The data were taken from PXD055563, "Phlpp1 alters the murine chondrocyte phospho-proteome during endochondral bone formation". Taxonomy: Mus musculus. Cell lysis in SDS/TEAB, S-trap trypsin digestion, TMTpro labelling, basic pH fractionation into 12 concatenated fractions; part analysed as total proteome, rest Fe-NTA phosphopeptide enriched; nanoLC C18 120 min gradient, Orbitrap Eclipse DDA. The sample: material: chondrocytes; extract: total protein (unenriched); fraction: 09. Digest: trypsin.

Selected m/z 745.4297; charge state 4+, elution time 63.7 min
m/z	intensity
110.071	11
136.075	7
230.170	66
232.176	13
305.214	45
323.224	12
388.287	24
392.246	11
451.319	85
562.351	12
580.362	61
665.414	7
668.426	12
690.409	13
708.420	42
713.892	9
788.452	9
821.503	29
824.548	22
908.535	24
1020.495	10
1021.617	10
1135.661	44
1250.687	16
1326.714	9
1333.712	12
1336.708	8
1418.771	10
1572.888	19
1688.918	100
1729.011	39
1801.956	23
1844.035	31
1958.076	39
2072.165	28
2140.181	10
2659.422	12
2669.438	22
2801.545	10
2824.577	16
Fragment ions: 305.214 [cleaved tag] | 392.246 [b1] | 451.319 [y1] | 562.351 [y2-H2O] | 580.362 [y2] | 690.409 [y3-H2O] | 708.420 [y3] | 821.503 [y4] | 824.548 [b2] | 908.535 [y5] | 1020.495 [int(PMK(tmtpro)EDN(deam))] | 1021.617 [y6] | 1135.661 [y7] | 1250.687 [y8] | 1729.011 [b7] | 1844.035 [b8] | 1958.076 [b9] | 2140.181 [b11-H2O]
Peptide call: (tmtpro)-SK(tmtpro)PMK(tmtpro)EDN(deam)NLSLQEK(tmtpro), moderate, 70% or (tmtpro)-SK(tmtpro)PMK(tmtpro)EDNN(deam)LSLQEK(tmtpro), very low, 30%
These differ only in where the modification sits.
Protein's organism: Mus musculus | Neutral mass: 2977.690 Da